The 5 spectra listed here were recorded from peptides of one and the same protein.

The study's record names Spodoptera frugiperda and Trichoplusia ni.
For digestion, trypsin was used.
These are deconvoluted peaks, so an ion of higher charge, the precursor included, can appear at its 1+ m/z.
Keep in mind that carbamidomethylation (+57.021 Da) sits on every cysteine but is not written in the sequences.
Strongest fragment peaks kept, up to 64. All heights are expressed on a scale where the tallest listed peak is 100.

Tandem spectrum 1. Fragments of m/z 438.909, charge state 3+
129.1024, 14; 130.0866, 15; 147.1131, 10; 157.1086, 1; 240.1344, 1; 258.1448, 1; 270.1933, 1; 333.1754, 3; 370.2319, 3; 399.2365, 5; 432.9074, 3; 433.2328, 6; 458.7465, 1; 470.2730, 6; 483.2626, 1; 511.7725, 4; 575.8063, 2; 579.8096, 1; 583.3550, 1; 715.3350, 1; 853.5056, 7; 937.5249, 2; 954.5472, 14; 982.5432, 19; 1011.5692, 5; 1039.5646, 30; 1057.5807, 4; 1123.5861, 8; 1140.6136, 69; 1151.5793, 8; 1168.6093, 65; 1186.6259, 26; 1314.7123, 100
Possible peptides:
1. RLEAIRNEGEK	firm
Ion assignments: {"y1": 147.1131, "y3": 333.1754, "y8(2+)": 458.7465, "y10(2+)": 579.8096, "b2": 270.1933, "b3": 399.2365, "b4": 470.2730, "b5": 583.3550, "b6(2+)": 370.2319, "b7": 853.5056, "b8": 982.5432, "b9": 1039.5646, "b10": 1168.6093, "y1-H2O": 129.1024, "y1-NH3": 130.0866, "y2-H2O": 258.1448, "y6-NH3": 715.3350, "b8-NH3(2+)": 483.2626, "b9-NH3(2+)": 511.7725, "b10-NH3": 1151.5793, "b10-H2O(2+)": 575.8063, "a8": 954.5472, "a9": 1011.5692, "a10": 1140.6136, "p-H2O(3+)": 432.9074, "p-NH3(3+)": 433.2328, "p": 1314.7123}

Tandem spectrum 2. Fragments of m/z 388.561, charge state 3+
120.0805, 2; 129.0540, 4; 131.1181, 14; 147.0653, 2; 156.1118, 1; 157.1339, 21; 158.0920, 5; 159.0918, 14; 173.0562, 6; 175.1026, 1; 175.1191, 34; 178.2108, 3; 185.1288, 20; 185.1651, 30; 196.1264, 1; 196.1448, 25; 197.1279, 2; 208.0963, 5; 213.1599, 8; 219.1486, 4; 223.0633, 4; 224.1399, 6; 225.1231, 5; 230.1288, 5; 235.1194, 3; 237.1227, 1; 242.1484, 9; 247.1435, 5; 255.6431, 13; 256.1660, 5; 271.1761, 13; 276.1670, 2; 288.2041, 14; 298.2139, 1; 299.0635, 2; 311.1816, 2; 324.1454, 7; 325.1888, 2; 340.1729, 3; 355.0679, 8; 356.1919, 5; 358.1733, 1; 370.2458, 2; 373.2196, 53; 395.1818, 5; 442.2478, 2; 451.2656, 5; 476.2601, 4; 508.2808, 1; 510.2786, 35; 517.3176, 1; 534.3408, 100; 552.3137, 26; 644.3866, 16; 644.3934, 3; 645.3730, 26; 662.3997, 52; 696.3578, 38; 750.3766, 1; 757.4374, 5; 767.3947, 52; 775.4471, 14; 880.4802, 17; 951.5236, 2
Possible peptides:
1. VLALAWHPTR	firm
Ion assignments: {"y1": 175.1191, "y2": 276.1670, "y3": 373.2196, "y4": 510.2786, "y4(2+)": 255.6431, "y5": 696.3578, "y6": 767.3947, "y7": 880.4802, "y8": 951.5236, "y8(2+)": 476.2601, "b2": 213.1599, "y1-NH3": 158.0920, "y3-NH3": 356.1919, "y5-NH3(2+)": 340.1729, "a2": 185.1651, "LA-CO internal": 157.1339, "LA internal": 185.1288, "HP internal": 235.1194, "ALA internal": 256.1660, "LAL internal": 298.2139, "WH internal": 324.1454, "AWH internal": 395.1818, "ALAW internal": 442.2478, "Imm-W": 159.0918}

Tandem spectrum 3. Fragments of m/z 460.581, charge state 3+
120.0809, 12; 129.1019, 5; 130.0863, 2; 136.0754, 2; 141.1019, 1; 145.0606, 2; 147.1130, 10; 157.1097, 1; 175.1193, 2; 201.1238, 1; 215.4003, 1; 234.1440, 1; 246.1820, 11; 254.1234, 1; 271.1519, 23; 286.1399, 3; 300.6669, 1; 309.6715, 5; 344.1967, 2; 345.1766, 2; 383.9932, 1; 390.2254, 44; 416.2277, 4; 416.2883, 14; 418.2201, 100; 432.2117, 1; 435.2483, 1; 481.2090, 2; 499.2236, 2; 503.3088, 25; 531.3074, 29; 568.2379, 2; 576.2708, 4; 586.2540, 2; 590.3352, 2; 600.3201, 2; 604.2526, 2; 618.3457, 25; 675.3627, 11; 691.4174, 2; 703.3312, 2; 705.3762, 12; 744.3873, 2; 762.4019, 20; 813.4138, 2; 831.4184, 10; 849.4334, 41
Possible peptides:
1. RNFISGSSDGLVK	firm
Ion assignments: {"y1": 147.1130, "y2": 246.1820, "y4": 416.2883, "y7": 705.3762, "b2": 271.1519, "b3": 418.2201, "b4": 531.3074, "b5": 618.3457, "b5(2+)": 309.6715, "b6": 675.3627, "b7": 762.4019, "b8": 849.4334, "y1-H2O": 129.1019, "y1-NH3": 130.0863, "b2-NH3": 254.1234, "b5-H2O": 600.3201, "b5-H2O(2+)": 300.6669, "b7-H2O": 744.3873, "b8-H2O": 831.4184, "a3": 390.2254, "a4": 503.3088, "SG internal": 145.0606, "IS internal": 201.1238, "DGL internal": 286.1399, "ISGS internal": 345.1766, "Imm-F": 120.0809}

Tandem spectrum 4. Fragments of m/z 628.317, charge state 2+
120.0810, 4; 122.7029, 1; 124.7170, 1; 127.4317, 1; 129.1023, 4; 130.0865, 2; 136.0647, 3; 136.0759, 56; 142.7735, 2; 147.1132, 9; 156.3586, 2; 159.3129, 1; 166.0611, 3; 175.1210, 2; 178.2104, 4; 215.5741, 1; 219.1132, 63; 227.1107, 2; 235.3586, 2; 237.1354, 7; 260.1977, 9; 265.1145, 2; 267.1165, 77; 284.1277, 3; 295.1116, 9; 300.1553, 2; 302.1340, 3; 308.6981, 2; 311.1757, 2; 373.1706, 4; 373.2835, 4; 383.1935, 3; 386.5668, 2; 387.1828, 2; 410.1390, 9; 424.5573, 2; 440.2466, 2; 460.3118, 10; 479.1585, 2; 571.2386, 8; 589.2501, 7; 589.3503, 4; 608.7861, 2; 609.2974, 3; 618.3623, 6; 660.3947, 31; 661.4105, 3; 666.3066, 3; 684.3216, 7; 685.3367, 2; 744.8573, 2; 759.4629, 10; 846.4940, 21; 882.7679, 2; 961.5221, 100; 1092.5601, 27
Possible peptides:
1. YMDSVAESILK	firm
Ion assignments: {"y1": 147.1132, "y2": 260.1977, "y3": 373.2835, "y4": 460.3118, "y6": 660.3947, "y7": 759.4629, "y8": 846.4940, "y9": 961.5221, "y10": 1092.5601, "b2": 295.1116, "b3": 410.1390, "y1-H2O": 129.1023, "y1-NH3": 130.0865, "b4-H2O": 479.1585, "a2": 267.1165, "VAE internal": 300.1553, "DSV internal": 302.1340, "DSVA internal": 373.1706, "Imm-Y": 136.0759}

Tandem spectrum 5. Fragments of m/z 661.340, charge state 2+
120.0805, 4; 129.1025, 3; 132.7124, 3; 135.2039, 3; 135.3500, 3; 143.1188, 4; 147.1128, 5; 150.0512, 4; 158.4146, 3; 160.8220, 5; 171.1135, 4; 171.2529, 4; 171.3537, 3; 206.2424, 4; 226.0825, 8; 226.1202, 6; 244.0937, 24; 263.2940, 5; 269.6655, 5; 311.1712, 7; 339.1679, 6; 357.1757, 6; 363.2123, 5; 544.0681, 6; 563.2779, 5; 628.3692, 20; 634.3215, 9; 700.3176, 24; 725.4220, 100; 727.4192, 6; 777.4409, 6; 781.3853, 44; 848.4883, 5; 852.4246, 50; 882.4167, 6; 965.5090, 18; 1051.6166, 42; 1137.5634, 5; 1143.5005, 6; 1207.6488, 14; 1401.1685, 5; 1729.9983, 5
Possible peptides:
1. ENLLAFATAESR	firm
Ion assignments: {"y5": 563.2779, "y6": 634.3215, "y7": 781.3853, "y8": 852.4246, "y9": 965.5090, "b2": 244.0937, "b3": 357.1757, "b2-H2O": 226.0825, "b3-H2O": 339.1679, "Imm-F": 120.0805}

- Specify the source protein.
  Gem-associated protein 5-like (LOC113507272, A0A7E5WYK4, Trichoplusia ni).

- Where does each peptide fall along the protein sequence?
  RNFISGSSDGLVK (80-92), RLEAIRNEGEK (236-246), VLALAWHPTR (579-588), ENLLAFATAESR (589-600), YMDSVAESILK (1144-1154).

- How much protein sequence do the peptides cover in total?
  Residue count: 57 covered of 1275 total (4%).